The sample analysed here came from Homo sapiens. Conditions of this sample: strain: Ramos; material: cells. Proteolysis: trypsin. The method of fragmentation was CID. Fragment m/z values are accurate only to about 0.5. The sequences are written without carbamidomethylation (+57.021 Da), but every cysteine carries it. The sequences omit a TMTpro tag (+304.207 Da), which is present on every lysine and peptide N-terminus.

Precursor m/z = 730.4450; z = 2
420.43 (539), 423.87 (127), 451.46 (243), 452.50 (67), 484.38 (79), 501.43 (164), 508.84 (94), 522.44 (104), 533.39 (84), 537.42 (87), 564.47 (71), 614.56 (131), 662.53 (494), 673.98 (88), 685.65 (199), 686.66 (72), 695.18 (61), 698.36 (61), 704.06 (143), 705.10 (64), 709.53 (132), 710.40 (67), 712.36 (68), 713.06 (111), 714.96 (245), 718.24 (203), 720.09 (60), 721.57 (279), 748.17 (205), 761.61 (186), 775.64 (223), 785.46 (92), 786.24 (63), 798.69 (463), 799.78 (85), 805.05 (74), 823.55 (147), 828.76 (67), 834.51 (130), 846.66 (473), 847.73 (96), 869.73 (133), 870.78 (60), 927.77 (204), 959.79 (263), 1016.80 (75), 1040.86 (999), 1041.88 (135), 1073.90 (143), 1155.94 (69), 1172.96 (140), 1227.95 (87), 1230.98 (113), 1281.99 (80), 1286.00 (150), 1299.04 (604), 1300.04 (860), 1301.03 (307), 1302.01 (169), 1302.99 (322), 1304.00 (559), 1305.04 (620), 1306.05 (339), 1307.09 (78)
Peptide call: DLELAIGGVLR
Confidence in the match: confident, 99%
Monoisotopic mass: 1458.8731 Da | Share of listed intensity explained: 43% | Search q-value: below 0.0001 | From protein: Nuclear receptor coactivator 4 (NCOA4, Q13772) | Protein positions: 26-36 | Protein's organism: Homo sapiens | Observed mass: 1458.875 Da | Order taken from the database: none
Assigned peaks: 420.43 = b1; 484.38 = y5-NH3; 501.43 = y5; 533.39 = b2; 614.56 = y6; 662.53 = b3; 685.65 = y7; 686.66 = y7 isotope; 721.57 = prec-H2O++; 775.64 = b4; 798.69 = y8; 799.78 = y8 isotope; 828.76 = b5-H2O; 846.66 = b5; 847.73 = b5 isotope; 927.77 = y9; 959.79 = b6; 1016.80 = b7; 1040.86 = y10; 1041.88 = y10 isotope; 1073.90 = b8; 1172.96 = b9; 1286.00 = b10